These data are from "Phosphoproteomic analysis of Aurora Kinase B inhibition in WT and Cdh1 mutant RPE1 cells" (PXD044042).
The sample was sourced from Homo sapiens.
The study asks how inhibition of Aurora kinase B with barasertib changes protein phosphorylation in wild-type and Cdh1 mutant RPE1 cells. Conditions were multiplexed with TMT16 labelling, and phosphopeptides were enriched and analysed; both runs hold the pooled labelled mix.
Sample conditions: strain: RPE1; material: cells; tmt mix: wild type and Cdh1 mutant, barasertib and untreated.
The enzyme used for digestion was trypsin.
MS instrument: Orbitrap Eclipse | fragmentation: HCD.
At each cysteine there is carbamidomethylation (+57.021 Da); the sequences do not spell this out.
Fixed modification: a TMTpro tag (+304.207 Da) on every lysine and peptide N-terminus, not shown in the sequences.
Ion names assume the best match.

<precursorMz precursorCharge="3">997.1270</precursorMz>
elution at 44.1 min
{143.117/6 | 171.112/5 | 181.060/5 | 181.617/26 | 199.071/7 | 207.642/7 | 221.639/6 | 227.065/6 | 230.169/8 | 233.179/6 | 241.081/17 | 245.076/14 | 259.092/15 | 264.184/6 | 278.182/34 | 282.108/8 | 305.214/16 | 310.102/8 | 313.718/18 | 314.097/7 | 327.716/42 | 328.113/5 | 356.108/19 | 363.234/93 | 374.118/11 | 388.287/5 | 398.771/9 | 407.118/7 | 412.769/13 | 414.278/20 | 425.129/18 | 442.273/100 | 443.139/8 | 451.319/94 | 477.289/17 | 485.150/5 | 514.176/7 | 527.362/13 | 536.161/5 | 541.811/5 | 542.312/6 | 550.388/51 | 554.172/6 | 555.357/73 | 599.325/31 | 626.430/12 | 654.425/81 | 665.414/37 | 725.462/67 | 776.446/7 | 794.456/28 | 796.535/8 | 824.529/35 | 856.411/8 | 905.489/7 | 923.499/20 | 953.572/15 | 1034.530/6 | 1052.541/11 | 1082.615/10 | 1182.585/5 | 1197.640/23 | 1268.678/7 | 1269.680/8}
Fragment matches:
- internal-VA-CO, 143.117
- internal-VA, 171.112
- b(1)++, 221.639
- internal-ED-H2O, 227.065
- internal-EE-H2O, 241.081
- internal-ED, 245.076
- internal-EE, 259.092
- b(2)++, 278.182
- cleaved tag, 305.214
- b(3)++, 327.716
- internal-EED-H2O, 356.108
- b(4)++, 363.234
- internal-EED, 374.118
- b(5)++, 412.769
- a(1), 414.278
- b(1), 442.273
- y(1), 451.319
- b(6)++, 477.289
- a(2), 527.362
- b(7)++, 541.811
- b(7)++ 13C, 542.312
- y(2), 550.388
- b(2), 555.357
- b(8)++, 599.325
- a(3), 626.430
- b(3), 654.425
- y(3), 665.414
- b(4), 725.462
- y(4)-H2O, 776.446
- y(4), 794.456
- a(5), 796.535
- b(5), 824.529
- y(5)-H2O, 905.489
- y(5), 923.499
- b(6), 953.572
- y(6)-H2O, 1034.530
- y(6), 1052.541
- b(7), 1082.615
- b(8), 1197.640
- b(9), 1268.678
- b(9) 13C, 1269.680
Peptide call: HLVAVEEDAES(ph)EDEEEEDVK, near certain
Formula: C110[13C]14H196N25[15N]4O53P; Calculated monoisotopic mass: 2988.3622 Da; Mass error: -1.0 ppm; Matched intensity: 85%; Bonds covered: 15 of 19; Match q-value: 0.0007; Taxon: Homo sapiens; Measured neutral mass: 2988.359 Da; Termini: one end was not made by the enzyme; Order not fixed by the main ion series: E10-E14